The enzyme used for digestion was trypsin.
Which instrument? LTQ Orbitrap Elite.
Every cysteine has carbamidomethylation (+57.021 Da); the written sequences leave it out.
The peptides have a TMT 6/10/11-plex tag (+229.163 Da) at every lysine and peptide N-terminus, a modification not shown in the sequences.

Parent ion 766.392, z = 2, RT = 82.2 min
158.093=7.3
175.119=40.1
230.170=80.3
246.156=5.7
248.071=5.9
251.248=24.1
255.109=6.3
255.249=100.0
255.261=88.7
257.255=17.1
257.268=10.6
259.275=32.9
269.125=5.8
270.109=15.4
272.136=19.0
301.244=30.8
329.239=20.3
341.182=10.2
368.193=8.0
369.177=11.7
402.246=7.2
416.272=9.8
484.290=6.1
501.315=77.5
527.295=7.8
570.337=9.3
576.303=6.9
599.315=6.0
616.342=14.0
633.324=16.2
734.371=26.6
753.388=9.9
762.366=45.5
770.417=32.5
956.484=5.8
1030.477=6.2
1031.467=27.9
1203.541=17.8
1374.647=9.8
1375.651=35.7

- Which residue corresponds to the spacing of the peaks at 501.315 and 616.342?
  Taking the difference yields 115.027, in agreement with asparagine (N) with deamidation, residue mass 115.027.

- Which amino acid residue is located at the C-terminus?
  Arginine, symbol R.

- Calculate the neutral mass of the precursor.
  It is 1530.769 Da, since (m/z − 1.00728) × 2 gives that value.

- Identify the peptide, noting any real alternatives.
  VSCGEPGN(deam)VINR
Assignment confidence: 99%
Lower-ranked matches: n/a

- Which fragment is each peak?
  y1+	175.12
y3+	402.25
y4+	501.32
y5+	616.34
y7+	770.42
y9+	956.48
y11+	1203.54
b1+	329.24
b2+	416.27
b3+	576.30
b4+	633.32
b5+	762.37
b8+	1031.47
y1-NH3+	158.09
y2-NH3+	272.14
y4-NH3+	484.29
y5-NH3+	599.32
y7-NH3+	753.39
a1+	301.24
a5+	734.37
int(SC)	248.07
int(PGN(deam))	270.11
int(PGN(deam)V)	369.18
whole tag	230.17

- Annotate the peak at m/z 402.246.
  You are looking at y3+ at m/z 402.246, which corresponds to the last 3 residues (INR), charge 1+.

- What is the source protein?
  Uncharacterized protein (MGAL_10B069471, A0A8B6C1E0), residues 48 to 59.

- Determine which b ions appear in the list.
  b1, b2, b3, b4, b5 and b8.

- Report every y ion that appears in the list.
  y1, y3, y4, y5, y7, y9 and y11.